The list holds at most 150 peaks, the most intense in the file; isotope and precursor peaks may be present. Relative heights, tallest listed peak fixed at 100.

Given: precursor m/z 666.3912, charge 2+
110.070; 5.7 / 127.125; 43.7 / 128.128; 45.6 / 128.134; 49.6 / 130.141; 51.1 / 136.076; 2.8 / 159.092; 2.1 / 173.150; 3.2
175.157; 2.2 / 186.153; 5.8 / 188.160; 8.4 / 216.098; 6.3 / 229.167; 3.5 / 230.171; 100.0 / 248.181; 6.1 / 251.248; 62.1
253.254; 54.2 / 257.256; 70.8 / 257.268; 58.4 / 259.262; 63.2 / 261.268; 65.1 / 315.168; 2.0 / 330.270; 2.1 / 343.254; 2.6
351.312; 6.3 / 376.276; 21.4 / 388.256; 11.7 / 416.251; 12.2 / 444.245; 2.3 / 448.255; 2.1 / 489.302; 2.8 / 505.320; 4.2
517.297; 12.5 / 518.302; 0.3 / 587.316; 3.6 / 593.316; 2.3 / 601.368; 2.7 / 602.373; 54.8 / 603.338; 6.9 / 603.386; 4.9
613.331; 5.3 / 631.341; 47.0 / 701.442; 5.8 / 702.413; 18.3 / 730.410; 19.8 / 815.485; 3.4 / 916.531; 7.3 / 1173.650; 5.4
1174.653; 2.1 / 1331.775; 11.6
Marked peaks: {"376.276": "y1", "505.320": "y2", "602.373": "y3", "701.442": "y4", "815.485": "y5", "916.531": "y6", "416.251": "b1", "517.297": "b2", "631.341": "b3", "730.410": "b4", "613.331": "b3-H2O", "388.256": "a1", "489.302": "a2", "702.413": "a4", "1331.775": "prec", "315.168": "internal-TNV", "159.092": "immonium W", "230.171": "tag ion", "127.125": "tag reporter", "128.128": "tag reporter", "128.134": "tag reporter", "130.141": "tag reporter", "518.302": "b2 isotope"}
Top hit: [+229.1629]-WTNVPEK[+229.1629], probability 0.99
Formula: C56[13C]8H100N12[15N]2O16 | Theoretical neutral mass: 1330.7651 Da | Error: +2.1 ppm | Bond coverage: 6 of 6 | Protein: Proprotein convertase subtilisin/kexin type 5 (MGAL_10B076407, A0A8B6DSJ3) | Observed mass: 1330.768 Da | Order taken from the database: none

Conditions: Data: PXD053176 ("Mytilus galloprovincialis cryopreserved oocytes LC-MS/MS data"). Species of origin: Mytilus galloprovincialis. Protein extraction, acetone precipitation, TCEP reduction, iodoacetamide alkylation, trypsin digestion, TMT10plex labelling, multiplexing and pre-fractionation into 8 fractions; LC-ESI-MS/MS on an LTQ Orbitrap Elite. Experimental condition: material: oocytes; multiplexed conditions: seawater control, DMSO 1.5 M, ethylene glycol 1.5 M, each cryoprotectant with flash freezing or monitored slow freezing; fraction: 6. Enzymatic digestion was performed using trypsin. Instrument for these spectra: LTQ Orbitrap Elite.